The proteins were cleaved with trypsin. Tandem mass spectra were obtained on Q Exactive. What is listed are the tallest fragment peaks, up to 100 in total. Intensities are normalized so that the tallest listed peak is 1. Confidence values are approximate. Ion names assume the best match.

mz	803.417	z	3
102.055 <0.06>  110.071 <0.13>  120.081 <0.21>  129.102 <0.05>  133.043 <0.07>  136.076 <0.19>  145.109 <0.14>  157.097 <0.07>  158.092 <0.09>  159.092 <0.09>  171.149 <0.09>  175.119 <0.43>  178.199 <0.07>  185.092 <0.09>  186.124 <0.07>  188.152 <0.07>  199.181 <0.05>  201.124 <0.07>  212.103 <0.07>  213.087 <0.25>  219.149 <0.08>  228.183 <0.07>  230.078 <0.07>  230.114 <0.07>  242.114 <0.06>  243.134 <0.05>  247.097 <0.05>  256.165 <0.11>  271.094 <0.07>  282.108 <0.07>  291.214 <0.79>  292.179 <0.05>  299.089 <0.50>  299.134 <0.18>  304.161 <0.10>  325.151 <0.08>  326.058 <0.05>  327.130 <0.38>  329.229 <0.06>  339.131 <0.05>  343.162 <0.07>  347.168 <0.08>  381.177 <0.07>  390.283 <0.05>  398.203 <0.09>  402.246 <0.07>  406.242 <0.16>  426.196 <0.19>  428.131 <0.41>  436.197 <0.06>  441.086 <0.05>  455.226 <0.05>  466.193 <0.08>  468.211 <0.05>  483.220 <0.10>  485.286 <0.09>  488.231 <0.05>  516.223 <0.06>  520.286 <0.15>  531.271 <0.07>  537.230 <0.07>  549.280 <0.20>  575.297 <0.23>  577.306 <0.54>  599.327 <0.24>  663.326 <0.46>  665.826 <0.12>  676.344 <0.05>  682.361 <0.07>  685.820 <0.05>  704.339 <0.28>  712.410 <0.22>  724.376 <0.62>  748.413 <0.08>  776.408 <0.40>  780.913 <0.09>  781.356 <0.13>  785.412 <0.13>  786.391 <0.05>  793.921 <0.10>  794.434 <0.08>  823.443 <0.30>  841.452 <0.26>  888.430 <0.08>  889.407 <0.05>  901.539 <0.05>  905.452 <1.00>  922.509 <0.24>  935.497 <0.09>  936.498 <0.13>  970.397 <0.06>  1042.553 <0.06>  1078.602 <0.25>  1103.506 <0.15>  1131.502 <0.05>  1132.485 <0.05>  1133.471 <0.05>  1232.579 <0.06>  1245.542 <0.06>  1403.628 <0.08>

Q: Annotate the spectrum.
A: 102.06 -> imm. E, 120.08 -> imm. F, 145.11 -> intact tag, 256.17 -> int. VGV, 291.21 -> y1, 327.13 -> int. PDN, 406.24 -> y2, 426.20 -> int. PDNV, 436.20 -> b3, 483.22 -> int. PDNVG, 485.29 -> b4-CH4SO, 520.29 -> y3, 531.27 -> b4-H2O, 549.28 -> b4, 577.31 -> y4, 599.33 -> b5-CH4SO, 663.33 -> b5, 712.41 -> b6-CH4SO, 724.38 -> y5, 748.41 -> a6, 776.41 -> b6, 823.44 -> y6, 841.45 -> b7-CH4SO, 888.43 -> b7-NH3, 905.45 -> b7, 922.51 -> y7, 1078.60 -> y9

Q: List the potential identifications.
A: (itraq4)-GM(ox)SLNLEPDNVGVVVFGNDK(itraq4)
Estimated confidence: 99%

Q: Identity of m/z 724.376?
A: For m/z 724.376, the assignment is y5: the last 5 residues (FGNDK), charge 1+.

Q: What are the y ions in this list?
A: y1, y2, y3, y4, y5, y6, y7 and y9.

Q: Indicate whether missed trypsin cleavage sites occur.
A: None.

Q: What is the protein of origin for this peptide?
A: ATP synthase F(1) complex subunit alpha, mitochondrial (Atp5f1a, Q03265), residues 104 to 123.